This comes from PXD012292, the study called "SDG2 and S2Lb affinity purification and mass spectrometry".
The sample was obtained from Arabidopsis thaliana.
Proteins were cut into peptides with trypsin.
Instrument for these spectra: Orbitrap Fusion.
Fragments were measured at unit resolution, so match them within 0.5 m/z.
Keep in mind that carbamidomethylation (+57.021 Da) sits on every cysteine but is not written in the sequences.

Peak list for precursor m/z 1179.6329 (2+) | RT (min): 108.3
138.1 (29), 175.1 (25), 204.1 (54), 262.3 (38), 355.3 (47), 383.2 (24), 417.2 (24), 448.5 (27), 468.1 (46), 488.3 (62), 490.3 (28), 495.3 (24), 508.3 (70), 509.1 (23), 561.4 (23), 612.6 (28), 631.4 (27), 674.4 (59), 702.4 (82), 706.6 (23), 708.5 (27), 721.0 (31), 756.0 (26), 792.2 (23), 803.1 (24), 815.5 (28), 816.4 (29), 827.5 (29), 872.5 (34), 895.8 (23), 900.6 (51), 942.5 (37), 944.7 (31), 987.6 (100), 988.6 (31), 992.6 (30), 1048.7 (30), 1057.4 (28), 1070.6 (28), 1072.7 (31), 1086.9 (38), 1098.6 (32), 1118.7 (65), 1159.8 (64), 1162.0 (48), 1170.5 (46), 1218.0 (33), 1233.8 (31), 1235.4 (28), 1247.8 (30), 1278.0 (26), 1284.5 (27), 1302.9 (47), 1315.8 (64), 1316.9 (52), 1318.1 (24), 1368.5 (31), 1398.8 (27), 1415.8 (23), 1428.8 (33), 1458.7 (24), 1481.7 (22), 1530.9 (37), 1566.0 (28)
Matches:
  QLASLTTLDLESVSPELLLCR (confidence 99%)
PTMs: only the fixed ones
Molecular formula: C102H176N26O35S
Theoretical neutral mass: 2357.2512 Da
Error: +0.0 ppm
Cleavages seen: 10 of 20
Order not fixed by the main ion series: Q1-L8, E11-S12, P15-E16, L19-C20
Fragment assignments: y8 at 987.6; y5 at 674.4; y7 at 900.6; y11 at 1302.9; precursor-H2O++ at 1170.5; y9 at 1086.9; y13 at 1530.9; y8 isotope at 988.6; y3 at 448.5; y12-NH3 at 1398.8; y12++ at 708.5; y1 at 175.1; b5-H2O at 495.3; b14 at 1458.7; b4-NH3 at 383.2; y12 at 1415.8; y4 at 561.4